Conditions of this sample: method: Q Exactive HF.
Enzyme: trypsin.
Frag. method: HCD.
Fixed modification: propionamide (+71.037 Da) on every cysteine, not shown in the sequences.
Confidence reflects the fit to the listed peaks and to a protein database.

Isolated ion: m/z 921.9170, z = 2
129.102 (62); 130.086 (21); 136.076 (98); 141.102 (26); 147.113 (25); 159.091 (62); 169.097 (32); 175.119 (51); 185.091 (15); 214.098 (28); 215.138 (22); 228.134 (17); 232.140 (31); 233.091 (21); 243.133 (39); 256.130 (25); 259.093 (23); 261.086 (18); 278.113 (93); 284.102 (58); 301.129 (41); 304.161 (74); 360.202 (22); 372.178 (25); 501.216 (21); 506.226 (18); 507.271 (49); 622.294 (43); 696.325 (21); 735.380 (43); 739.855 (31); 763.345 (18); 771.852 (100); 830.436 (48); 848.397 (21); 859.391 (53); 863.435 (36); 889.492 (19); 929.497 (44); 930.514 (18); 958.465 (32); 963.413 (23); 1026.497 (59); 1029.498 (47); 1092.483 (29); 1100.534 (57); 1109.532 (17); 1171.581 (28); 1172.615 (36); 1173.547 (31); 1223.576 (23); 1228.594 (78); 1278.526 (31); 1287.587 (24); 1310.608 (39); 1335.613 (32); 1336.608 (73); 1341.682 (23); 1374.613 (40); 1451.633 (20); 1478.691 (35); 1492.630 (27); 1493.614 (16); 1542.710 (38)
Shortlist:
* WNPASNM[Oxidation]YQLDFQGR (99%)
Modified residues: oxidation on M7 | Chemical formula: C81H115N23O25S | Mass error: +2.1 ppm | Backbone bonds with an ion: 12 of 14 | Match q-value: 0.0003 | Protein match: Myosin motor domain-containing protein (PANT1444_LOCUS8416, A0A7S0HLT6) | Position in protein: 1284-1298 | Observed mass: 1841.819 Da | Residues whose order the peaks leave open: W1-N2, P3-A4
Fragment annotation: {"Imm-Y": 136.076, "Imm-W": 159.091, "y1+": 175.119, "y2+": 232.140, "PAS internal": 256.130, "b2-NH3+": 284.102, "b2+": 301.129, "y3+": 360.202, "y4+": 507.271, "y5+": 622.294, "y6+": 735.380, "y13-CH4SO++": 739.855, "y13-NH3++": 763.345, "y13++": 771.852, "y7+": 863.435, "y8+": 1026.497, "y9-CH4SO+": 1109.532, "y9+": 1173.547, "y10-CH4SO+": 1223.576, "y10+": 1287.587, "y11-CH4SO+": 1310.608, "y11+": 1374.613, "y13+": 1542.710}